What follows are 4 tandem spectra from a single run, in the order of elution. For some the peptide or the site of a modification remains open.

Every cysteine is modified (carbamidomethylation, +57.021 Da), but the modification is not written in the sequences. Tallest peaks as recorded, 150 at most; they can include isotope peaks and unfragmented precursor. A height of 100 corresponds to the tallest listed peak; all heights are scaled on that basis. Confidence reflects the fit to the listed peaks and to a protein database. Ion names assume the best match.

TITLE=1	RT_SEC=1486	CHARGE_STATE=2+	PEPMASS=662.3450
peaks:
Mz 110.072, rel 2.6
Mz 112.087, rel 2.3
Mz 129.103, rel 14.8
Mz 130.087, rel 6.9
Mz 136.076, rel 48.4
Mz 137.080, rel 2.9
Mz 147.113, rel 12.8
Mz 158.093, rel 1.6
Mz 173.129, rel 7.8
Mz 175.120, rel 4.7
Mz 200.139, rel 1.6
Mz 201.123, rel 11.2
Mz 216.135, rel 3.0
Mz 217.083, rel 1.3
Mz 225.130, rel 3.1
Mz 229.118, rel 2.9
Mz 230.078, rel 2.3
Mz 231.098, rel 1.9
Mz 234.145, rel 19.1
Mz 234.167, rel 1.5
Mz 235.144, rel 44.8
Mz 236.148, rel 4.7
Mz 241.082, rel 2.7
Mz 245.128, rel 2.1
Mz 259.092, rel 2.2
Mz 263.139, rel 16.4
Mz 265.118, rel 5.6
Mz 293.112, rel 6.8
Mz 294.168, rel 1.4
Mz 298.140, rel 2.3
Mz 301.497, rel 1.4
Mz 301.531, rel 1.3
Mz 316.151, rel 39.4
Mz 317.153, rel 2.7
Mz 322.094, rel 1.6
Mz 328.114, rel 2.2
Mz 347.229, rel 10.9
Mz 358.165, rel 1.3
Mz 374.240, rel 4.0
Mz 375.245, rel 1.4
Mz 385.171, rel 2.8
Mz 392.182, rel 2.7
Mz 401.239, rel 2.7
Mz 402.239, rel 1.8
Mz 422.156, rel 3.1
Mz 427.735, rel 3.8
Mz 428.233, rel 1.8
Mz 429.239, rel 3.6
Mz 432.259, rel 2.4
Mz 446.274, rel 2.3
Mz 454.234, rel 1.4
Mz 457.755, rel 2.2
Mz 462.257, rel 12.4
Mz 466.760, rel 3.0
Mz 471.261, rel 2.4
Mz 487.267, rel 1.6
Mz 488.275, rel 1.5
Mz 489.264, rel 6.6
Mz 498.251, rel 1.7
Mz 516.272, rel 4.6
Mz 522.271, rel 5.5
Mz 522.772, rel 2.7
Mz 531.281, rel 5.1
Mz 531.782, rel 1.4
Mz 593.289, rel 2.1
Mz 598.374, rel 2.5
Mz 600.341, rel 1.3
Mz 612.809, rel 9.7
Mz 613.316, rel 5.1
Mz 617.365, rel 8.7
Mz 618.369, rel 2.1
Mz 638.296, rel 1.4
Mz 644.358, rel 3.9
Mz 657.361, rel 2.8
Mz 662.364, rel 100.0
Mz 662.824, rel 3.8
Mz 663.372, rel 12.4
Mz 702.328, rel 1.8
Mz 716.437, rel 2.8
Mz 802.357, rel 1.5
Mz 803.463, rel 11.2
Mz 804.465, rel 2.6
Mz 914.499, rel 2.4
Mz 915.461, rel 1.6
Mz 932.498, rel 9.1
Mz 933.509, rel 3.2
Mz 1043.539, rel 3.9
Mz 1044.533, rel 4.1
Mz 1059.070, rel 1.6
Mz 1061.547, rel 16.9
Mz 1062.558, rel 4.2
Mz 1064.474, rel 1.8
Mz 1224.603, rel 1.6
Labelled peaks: y1+ = 147.113; y3+ = 374.240; y4+ = 489.264; y5+ = 617.365; y6+ = 716.437; y7+ = 803.463; y8+ = 932.498; y8++ = 466.760; y9+ = 1061.547; y9++ = 531.281; y10+ = 1224.603; y10++ = 612.809; b2+ = 263.139; b3+ = 392.182; b9+ = 1064.474; y1-H2O+ = 129.103; y1-NH3+ = 130.087; y4-H2O+ = 471.261; y5-NH3+ = 600.341; y8-H2O+ = 914.499; y8-NH3+ = 915.461; y8-H2O++ = 457.755; y9-H2O+ = 1043.539; y9-NH3+ = 1044.533; y9-H2O++ = 522.271; b2-H2O+ = 245.128; a2+ = 235.144; int ES = 217.083; int DN = 230.078; int EE-CO = 231.098; int EE-H2O = 241.082; int EE = 259.092; int YE-CO = 265.118; int YE = 293.112; int ESV-H2O = 298.140; int ESV = 316.151; int YEE = 422.156; Imm-Y = 136.076; Imm-Y isotope = 137.080; a2+ isotope = 236.148; int ESV isotope = 317.153; y3+ isotope = 375.245; y9-H2O++ isotope = 522.772; y9++ isotope = 531.782; y10++ isotope = 613.316; y5+ isotope = 618.369; y7+ isotope = 804.465; y8+ isotope = 933.509; y9+ isotope = 1062.558
Peptide: VYEESVKDNLK (99%)
Calculated monoisotopic mass: 1322.6718 Da
Protein match: Ketol-acid reductoisomerase (NADP(+)) (ilvC, A0ABY6IF96)
Precursor neutral mass: 1322.675 Da
Specificity: one end was not made by the enzyme

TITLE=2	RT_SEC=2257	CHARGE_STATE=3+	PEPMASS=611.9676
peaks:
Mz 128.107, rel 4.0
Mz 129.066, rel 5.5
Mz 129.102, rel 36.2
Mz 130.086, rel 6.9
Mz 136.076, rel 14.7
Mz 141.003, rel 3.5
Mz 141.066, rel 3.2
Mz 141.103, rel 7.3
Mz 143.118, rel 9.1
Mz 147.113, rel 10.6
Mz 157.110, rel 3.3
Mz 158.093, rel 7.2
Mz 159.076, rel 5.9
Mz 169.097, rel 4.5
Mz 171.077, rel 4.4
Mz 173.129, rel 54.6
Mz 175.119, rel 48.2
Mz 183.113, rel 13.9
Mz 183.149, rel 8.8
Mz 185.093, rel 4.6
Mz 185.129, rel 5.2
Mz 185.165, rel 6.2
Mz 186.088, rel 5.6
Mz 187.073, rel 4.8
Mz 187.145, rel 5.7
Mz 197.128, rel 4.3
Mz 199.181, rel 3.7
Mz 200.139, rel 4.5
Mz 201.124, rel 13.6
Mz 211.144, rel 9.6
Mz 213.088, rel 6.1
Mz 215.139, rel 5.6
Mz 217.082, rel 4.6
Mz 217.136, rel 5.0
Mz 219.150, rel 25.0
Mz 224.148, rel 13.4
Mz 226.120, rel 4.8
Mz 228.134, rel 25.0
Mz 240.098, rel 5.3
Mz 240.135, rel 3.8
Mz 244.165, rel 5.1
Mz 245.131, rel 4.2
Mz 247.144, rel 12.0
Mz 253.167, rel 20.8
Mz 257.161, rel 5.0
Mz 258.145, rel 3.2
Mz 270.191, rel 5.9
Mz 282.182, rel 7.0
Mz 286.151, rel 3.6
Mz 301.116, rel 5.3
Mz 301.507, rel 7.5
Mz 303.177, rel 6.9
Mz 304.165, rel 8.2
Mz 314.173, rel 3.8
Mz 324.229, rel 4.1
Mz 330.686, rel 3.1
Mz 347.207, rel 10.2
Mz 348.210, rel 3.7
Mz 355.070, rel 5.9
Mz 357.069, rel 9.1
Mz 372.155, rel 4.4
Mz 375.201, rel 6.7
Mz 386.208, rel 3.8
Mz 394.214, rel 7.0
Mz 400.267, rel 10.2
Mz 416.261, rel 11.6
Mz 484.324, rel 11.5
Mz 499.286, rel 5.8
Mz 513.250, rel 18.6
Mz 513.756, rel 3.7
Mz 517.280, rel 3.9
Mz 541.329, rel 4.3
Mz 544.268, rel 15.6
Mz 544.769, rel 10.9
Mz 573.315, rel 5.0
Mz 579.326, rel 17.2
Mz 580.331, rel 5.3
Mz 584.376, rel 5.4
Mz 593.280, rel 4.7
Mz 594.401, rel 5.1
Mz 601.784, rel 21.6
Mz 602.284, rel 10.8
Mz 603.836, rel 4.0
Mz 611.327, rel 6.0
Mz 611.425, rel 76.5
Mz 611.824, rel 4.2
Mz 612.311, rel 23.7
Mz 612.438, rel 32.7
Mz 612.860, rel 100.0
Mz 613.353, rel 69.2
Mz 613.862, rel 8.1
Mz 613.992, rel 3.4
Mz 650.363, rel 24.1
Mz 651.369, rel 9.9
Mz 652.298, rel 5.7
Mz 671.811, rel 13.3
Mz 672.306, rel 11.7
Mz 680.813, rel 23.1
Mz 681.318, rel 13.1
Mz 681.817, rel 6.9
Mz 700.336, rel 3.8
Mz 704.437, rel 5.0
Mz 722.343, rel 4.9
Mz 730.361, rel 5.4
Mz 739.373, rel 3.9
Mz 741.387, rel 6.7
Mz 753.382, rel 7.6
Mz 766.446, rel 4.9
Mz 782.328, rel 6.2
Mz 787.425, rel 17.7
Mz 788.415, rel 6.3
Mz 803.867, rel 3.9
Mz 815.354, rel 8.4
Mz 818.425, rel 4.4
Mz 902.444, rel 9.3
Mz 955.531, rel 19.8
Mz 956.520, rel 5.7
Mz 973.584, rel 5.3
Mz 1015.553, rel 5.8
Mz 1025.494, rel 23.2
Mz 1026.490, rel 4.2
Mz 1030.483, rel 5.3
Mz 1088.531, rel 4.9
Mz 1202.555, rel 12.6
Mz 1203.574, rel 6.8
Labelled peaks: y1+ = 175.119; y2+ = 303.177; y3+ = 416.261; y4+ = 579.326; y5+ = 650.363; y6+ = 787.425; y6++ = 394.214; y7+ = 902.444; y9++ = 544.268; y10+ = 1202.555; y10++ = 601.784; y11++ = 652.298; y12++ = 680.813; y13++ = 730.361; b2+ = 129.066; b3+ = 228.134; b4+ = 375.201; y1-H2O+ = 157.110; y1-NH3+ = 158.093; y2-NH3+ = 286.151; y12-H2O++ = 671.811; a3+ = 200.139; a4+ = 347.207; int VGT-H2O = 240.135; int VGT = 258.145; int N(+0.98)GQ = 301.116; int GVF = 304.165; Imm-Y = 136.076; a4+ isotope = 348.210; y9++ isotope = 544.769; y4+ isotope = 580.331; y10++ isotope = 602.284; y5+ isotope = 651.369; y12++ isotope = 681.318; y12++ 2nd isotope = 681.817
Peptide: AGVFVGTN(+0.98)GQDHAYLQR (99%)
Calculated monoisotopic mass: 1832.8806 Da
Precursor neutral mass: 1832.881 Da

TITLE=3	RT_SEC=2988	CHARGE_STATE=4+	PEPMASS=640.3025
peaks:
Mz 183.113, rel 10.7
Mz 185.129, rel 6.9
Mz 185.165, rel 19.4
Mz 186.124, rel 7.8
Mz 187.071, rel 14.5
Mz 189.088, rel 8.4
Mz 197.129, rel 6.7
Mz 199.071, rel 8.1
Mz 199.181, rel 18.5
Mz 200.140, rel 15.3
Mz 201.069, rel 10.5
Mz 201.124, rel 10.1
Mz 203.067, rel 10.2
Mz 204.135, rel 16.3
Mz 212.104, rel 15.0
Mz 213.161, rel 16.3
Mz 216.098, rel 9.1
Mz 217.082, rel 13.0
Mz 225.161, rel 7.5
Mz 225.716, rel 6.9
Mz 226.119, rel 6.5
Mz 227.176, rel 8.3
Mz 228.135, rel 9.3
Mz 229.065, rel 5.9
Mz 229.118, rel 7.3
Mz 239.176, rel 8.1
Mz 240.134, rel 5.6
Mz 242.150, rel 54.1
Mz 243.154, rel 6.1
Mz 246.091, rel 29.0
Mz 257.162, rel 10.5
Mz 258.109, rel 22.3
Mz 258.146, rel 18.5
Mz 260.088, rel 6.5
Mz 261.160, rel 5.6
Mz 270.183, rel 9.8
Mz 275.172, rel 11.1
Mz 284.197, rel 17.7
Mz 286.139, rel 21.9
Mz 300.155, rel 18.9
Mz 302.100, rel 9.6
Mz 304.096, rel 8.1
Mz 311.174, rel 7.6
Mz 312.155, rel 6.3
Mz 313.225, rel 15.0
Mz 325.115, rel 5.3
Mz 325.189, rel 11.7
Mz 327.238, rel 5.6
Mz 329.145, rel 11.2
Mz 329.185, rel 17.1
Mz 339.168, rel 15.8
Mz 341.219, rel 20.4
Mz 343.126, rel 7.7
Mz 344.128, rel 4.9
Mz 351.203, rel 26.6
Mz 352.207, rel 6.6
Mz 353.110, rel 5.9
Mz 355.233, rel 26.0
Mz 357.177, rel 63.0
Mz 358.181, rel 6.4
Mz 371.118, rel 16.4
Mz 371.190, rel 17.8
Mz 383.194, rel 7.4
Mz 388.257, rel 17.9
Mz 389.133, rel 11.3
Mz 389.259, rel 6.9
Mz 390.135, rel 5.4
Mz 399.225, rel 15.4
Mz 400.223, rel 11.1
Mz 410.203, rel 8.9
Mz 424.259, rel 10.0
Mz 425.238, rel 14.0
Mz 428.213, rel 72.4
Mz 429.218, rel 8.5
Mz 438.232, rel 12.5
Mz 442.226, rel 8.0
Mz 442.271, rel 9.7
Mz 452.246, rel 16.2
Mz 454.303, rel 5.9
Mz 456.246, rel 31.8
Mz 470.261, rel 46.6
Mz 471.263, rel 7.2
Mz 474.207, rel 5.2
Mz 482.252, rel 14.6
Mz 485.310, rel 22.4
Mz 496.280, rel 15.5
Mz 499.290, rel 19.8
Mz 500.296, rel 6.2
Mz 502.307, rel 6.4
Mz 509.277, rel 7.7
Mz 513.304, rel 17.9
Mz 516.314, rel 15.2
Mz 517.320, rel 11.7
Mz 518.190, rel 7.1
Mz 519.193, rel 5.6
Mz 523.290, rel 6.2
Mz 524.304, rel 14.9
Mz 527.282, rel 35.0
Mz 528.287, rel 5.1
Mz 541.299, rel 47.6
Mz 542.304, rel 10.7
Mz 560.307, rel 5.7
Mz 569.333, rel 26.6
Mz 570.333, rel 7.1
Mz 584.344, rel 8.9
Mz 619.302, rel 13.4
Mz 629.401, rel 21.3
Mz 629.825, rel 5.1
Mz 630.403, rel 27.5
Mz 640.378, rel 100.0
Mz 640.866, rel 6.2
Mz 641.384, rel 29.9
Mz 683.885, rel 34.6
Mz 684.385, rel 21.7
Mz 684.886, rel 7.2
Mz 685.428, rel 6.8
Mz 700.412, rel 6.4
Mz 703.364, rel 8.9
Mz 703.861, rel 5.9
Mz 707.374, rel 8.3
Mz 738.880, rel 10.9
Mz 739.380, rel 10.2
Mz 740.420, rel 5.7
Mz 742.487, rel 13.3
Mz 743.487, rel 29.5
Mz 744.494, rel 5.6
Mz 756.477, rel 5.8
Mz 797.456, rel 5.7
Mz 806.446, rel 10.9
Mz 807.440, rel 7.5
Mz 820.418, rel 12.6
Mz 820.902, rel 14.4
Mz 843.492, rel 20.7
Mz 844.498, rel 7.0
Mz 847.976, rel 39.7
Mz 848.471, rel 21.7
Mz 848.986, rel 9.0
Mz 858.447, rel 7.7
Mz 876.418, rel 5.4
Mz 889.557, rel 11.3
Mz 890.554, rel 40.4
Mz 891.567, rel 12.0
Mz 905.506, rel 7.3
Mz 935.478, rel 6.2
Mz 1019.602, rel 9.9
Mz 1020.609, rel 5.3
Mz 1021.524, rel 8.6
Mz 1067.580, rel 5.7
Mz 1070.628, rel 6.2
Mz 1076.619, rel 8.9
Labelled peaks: none
Peptide: no confident match
Precursor neutral mass: 2557.181 Da

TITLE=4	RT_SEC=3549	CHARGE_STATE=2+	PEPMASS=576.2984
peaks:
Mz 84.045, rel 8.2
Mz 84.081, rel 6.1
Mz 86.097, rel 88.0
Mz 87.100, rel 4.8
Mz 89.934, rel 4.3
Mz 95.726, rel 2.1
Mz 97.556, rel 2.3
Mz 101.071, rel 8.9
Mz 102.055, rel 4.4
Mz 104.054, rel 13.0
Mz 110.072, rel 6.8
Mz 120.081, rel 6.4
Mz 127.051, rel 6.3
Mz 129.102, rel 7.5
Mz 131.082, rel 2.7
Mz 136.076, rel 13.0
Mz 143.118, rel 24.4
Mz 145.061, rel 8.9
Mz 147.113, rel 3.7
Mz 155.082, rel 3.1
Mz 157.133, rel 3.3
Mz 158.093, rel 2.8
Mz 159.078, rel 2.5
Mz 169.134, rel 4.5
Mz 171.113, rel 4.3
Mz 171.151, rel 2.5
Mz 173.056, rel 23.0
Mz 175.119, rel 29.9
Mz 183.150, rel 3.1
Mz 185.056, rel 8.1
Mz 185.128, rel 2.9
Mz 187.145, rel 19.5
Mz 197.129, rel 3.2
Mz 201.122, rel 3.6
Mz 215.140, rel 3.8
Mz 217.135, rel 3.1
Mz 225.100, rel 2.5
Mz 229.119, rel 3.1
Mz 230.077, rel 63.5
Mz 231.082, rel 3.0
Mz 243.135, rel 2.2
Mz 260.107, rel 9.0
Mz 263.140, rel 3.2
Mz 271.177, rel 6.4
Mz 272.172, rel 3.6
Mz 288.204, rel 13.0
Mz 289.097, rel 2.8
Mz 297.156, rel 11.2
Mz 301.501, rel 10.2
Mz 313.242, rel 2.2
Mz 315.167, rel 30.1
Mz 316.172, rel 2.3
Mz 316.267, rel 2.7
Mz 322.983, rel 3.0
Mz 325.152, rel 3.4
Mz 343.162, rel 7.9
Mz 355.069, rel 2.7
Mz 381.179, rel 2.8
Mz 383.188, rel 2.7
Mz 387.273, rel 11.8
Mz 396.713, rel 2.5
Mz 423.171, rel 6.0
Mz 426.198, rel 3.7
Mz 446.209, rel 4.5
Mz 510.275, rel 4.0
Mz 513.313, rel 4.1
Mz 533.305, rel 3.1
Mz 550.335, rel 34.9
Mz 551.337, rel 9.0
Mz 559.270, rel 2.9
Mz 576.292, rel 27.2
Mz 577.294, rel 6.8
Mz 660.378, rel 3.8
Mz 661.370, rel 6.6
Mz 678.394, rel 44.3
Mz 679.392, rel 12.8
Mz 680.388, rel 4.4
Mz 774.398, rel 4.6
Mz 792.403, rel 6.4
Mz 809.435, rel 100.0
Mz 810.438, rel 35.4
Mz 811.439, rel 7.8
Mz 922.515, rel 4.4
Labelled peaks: y1+ = 175.119; y2+ = 288.204; y3+ = 387.273; y4+ = 550.335; y5+ = 678.394; y6+ = 809.435; y7+ = 922.515; b2+ = 173.056; b3+ = 230.077; b4+ = 343.162; y1-NH3+ = 158.093; y2-NH3+ = 271.177; y4-NH3+ = 533.305; y5-NH3+ = 661.370; y6-NH3+ = 792.403; y9-NH3++ = 510.275; b4-H2O+ = 325.152; a2+ = 145.061; a4+ = 315.167; int GI-CO = 143.118; int GI = 171.113; int MQ = 260.107; int YV = 263.140; int MQY = 423.171; Imm-Q-NH3 = 84.045; Imm-L/I = 86.097; Imm-Q = 101.071; Imm-M = 104.054; Imm-Y = 136.076; Imm-L/I isotope = 87.100; b3+ isotope = 231.082; a4+ isotope = 316.172; y4+ isotope = 551.337; y5+ isotope = 679.392; y6+ isotope = 810.438; y6+ 2nd isotope = 811.439
Peptide: N(+0.98)GGIMQYVLR (99%)
Calculated monoisotopic mass: 1150.5805 Da
Protein match: Aconitate hydratase (acnA, A0ABY6IE04)
Precursor neutral mass: 1150.582 Da

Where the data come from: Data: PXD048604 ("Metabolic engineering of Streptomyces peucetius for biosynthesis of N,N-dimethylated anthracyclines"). Sampled organism(s): Streptomyces peucetius subsp. caesius. Digestion of the proteins employed trypsin. Setup: Q Exactive HF, HCD.